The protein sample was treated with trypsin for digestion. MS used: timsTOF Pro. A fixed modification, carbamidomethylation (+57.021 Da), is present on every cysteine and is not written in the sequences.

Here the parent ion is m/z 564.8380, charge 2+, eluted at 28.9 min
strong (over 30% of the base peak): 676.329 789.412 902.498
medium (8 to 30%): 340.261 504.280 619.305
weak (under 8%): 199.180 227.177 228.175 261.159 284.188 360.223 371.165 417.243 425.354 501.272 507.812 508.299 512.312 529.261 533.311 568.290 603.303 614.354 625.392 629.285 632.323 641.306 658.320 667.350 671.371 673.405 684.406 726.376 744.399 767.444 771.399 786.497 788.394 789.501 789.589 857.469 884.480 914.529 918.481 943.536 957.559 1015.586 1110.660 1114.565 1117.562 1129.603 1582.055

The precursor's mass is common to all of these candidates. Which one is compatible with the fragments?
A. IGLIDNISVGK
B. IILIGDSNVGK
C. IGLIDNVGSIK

B, IILIGDSNVGK. b and y ions matched: 3 for A, 11 for B and 3 for C.

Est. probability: 0.99
Ion assignments:
417.243: y4
504.280: y5
619.305: y6
676.329: y7
789.412: y8
902.498: y9
1015.586: y10
508.299: y10^2+
227.177: b2
340.261: b3
625.392: b6
658.320: y7-H2O
771.399: y8-H2O
884.480: y9-H2O
199.180: a2